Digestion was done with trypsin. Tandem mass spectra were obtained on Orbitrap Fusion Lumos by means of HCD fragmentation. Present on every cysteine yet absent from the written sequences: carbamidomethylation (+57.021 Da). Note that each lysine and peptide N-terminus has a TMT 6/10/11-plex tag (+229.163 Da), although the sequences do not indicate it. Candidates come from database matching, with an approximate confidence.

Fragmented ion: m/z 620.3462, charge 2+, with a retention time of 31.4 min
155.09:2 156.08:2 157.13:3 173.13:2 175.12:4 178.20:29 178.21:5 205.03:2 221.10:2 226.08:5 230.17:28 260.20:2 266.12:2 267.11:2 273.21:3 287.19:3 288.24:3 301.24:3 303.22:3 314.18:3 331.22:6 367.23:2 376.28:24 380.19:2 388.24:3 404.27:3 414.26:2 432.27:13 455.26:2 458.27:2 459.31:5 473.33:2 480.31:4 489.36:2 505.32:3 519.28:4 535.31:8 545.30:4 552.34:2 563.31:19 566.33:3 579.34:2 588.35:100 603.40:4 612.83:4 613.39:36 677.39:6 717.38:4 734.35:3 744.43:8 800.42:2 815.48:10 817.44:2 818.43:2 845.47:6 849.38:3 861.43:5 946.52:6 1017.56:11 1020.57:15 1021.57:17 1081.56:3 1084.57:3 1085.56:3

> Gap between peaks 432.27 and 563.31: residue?
Between the peaks lies a gap of 131.04, matching methionine (M), for which the residue mass is 131.04.

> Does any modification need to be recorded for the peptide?
Yes, it carries oxidation on M6.

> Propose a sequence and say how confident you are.
TTMPGM[Oxidation]K - 0.95

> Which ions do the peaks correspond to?
588.35 prec-CH4SO++
613.39 y4-CH4SO
230.17 whole tag
376.28 y1
563.31 b3
432.27 b2
744.43 y5-CH4SO
535.31 a3
845.47 y6-CH4SO
331.22 b1
677.39 y4
459.31 y2-CH4SO
717.38 b5
545.30 b3-H2O
404.27 a2
303.22 a1
800.42 b6-CH4SO
414.26 b2-H2O

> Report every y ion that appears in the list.
y1 and y4.

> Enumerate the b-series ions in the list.
b1, b2, b3 and b5.

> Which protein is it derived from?
Probable aminopeptidase NPEPL1 (Npepl1, Q6NSR8), residues 275 to 281.

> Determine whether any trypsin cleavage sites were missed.
None were missed.